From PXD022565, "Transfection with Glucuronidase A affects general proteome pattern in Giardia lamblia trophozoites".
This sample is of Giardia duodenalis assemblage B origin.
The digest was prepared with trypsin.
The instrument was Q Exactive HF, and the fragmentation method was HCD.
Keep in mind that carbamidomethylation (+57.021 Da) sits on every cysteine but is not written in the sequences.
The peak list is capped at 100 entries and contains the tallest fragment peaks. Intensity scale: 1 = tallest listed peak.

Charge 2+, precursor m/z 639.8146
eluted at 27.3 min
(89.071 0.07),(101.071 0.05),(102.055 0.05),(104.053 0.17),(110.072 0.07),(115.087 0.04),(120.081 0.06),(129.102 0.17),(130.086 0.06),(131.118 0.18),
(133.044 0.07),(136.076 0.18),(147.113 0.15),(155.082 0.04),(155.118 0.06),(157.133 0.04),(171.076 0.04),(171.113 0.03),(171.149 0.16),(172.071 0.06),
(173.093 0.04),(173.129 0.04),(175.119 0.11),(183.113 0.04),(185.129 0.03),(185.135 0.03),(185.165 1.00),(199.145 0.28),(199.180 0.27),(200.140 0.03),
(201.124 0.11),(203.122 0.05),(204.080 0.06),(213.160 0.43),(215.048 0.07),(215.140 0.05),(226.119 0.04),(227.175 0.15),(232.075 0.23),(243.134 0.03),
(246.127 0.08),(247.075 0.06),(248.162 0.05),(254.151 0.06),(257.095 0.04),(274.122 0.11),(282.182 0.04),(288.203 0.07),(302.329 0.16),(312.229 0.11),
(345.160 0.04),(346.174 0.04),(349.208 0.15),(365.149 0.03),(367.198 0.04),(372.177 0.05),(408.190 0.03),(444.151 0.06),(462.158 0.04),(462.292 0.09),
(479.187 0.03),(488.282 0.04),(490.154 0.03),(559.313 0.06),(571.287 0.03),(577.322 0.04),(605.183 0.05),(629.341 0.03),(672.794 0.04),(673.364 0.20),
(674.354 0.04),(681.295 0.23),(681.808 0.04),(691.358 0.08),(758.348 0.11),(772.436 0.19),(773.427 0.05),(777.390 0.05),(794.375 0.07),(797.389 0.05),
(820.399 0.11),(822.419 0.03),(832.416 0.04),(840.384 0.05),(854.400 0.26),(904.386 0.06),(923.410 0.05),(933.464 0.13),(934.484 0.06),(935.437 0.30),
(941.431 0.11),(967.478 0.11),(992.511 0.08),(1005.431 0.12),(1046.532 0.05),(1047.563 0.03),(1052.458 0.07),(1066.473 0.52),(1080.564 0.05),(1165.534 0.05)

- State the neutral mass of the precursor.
  The neutral mass is 1277.615 Da, from (m/z − 1.00728) × 2.

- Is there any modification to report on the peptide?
  No modifications to list.

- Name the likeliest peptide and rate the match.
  {"LVMDENDITTK": 0.99}

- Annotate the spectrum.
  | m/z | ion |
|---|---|
| 102.055 | E immonium |
| 104.053 | M immonium |
| 129.102 | y1-18 |
| 130.086 | y1-17 |
| 147.113 | y1 |
| 185.165 | a2 |
| 213.160 | b2 |
| 248.162 | y2 |
| 349.208 | y3 |
| 462.292 | y4 |
| 559.313 | y5-18 |
| 577.322 | y5 |
| 673.364 | y6-18 |
| 691.358 | y6 |
| 820.399 | y7 |
| 935.437 | y8 |
| 1066.473 | y9 |
| 1165.534 | y10 |

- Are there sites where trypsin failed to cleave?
  Zero missed sites.

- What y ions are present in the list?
  y1, y2, y3, y4, y5, y6, y7, y8, y9 and y10.

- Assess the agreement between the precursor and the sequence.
  We calculate m/z 639.8159, so the error is -2.1 ppm.